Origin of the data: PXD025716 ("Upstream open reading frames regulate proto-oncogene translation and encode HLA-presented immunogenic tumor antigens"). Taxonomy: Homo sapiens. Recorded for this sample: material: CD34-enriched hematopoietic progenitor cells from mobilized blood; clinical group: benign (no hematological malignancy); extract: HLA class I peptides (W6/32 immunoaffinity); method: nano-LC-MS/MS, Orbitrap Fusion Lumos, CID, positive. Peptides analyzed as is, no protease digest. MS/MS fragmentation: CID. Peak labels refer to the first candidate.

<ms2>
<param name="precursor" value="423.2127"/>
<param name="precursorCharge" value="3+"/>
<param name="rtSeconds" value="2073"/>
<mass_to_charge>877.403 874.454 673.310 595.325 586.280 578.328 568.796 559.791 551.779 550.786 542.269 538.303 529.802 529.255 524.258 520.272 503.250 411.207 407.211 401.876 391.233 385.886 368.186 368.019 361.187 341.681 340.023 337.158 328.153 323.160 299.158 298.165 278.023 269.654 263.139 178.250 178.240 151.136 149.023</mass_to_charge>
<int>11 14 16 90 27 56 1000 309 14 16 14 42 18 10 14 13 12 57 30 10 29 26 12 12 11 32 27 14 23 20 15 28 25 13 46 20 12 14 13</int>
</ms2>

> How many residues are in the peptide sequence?
Length: 12 residues.

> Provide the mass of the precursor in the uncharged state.
First m/z − 1.00728, then × 3: 1266.616 Da.

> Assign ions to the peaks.
263.139,y2 +PF
391.233,y3 +K
538.303,y4 +F
269.654,y4^2
595.325,y5 +G
298.165,y5^2
341.681,y6^2 +S
520.272,y10^2
568.796,y11^2 +P
529.255,b5
586.280,b6 +G
673.310,b7 +S
337.158,b7^2
877.403,b9 +GF
503.250,b10^2 +K
551.779,b11^2 +P
361.187,y7-H2O^2
559.791,y11-H2O^2
328.153,b7-H2O^2
542.269,internal PRGSGS

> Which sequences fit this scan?
MPRGSGSGFKPF
How sure: 0.99
Other candidates: none

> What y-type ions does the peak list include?
y2, y3, y4, y5, y6, y10 and y11.

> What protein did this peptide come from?
SAFB-like transcription modulator (SLTM, Q9NWH9), residues 1015 to 1026.